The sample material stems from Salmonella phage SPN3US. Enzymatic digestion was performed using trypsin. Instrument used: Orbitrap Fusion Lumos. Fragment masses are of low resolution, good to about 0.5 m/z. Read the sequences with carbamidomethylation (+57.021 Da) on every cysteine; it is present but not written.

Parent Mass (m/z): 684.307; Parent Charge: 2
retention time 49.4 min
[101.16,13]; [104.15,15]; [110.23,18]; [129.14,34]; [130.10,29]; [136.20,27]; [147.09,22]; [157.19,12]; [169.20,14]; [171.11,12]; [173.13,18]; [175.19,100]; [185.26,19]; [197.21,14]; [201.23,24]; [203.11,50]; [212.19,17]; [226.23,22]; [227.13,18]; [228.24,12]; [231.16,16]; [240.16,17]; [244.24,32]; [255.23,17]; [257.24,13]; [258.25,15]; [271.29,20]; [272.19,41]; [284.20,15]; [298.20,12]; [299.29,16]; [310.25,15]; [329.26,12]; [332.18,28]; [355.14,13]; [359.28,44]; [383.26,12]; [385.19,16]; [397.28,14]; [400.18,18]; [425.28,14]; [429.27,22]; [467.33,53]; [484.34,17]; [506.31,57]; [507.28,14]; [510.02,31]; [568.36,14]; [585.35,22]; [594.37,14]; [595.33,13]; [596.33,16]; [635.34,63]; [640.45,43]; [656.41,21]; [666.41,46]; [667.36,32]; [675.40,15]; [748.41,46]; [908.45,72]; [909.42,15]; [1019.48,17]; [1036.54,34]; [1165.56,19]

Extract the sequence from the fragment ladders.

The precursor ion at m/z 684.307 carries charge 2+, so its neutral mass is 1366.599 Da.

Beginning at water plus a proton (19.018), read the y ions from the C-terminus:
y1 175.19: +156.17 = R
y2 272.19: +97.00 = P
y3 359.28: +87.09 = S
y4 506.31: +147.03 = F
y5 635.34: +129.03 = E
y6 748.41: +113.07 = L/I
y7 908.45: +160.04 = C(+57.02)
y8 1036.54: +128.09 = K/Q
y9 1165.56: +129.02 = E
Between the last y ion and the whole peptide (MH+): 202.05 = possibly A + M, or D + S, or T + T

b ladder, starting at 1.007 for a proton, read from the N-terminus:
b2 203.11: +202.10 = possibly A + M, or D + S, or T + T
b3 332.18: +129.07 = E

That gives {202.10}E(K/Q)CLEFSPR; these steps do not settle the rest. I and L are not distinguished.

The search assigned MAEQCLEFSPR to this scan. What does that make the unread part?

202.10 Da is MA, whose residues add up to 202.078.
Peptide mass: 1366.601 Da (calculated).

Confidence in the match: near certain
Assignments:
157.19: y1-H2O
175.19: y1
203.11: b2
272.19: y2
332.18: b3
359.28: y3
506.31: y4
507.28: y4 13C
635.34: y5
675.40: prec-H2O 2+
748.41: y6
908.45: y7
909.42: y7 13C
1019.48: y8-NH3
1036.54: y8
1165.56: y9